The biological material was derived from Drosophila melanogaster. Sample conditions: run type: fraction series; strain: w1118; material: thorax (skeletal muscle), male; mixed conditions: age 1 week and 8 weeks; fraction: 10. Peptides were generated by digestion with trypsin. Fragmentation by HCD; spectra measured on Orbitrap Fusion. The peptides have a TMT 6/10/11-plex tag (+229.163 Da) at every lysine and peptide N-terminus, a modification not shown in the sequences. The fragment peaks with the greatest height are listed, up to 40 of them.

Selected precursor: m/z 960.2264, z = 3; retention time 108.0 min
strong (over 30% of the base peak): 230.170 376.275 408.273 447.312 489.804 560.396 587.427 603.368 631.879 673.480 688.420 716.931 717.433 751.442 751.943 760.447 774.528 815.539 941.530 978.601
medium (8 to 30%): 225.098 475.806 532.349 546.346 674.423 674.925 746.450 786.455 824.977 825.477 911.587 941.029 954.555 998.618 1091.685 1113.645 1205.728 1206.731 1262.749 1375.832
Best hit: KVEYINGLGSFVDSHTLLAK (0.99)
Modifications: only the fixed ones
Elemental formula: C124[13C]12H219N28[15N]3O36
Calculated mass: 2877.6573 Da
Share of listed intensity explained: 93%
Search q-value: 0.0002
From protein: Thioredoxin reductase 1, mitochondrial (Trxr1, P91938)
Protein positions: 227-246
Precursor neutral mass: 2877.657 Da
Stretches of unproven order: V2-E3, F11-V12
Ion assignments: 447.312: y(2); 774.528: y(5); 560.396: y(3); 673.480: y(4); 631.879: b(7)++; 376.275: y(1); 230.170: cleaved tag; 717.433: b(9)++ iso1; 587.427: b(1); 603.368: b(6)++; 716.931: b(9)++; 978.601: b(4); 815.539: b(3); 760.447: b(10)++; 408.273: b(3)++; 751.943: b(10)-H2O++ iso1; 489.804: b(4)++; 751.442: b(10)-H2O++; 688.420: b(8)++; 941.530: b(13)++ iso1; 1113.645: y(8); 998.618: y(7); 1091.685: b(5); 911.587: y(6); 941.029: b(13)++; 1206.731: b(6) iso1; 1205.728: b(6); 225.098: int. SH; 546.346: b(5)++; 825.477: b(11)-H2O++ iso1; 1262.749: b(7); 954.555: p-NH3+++; 824.977: b(11)-H2O++; 1375.832: b(8)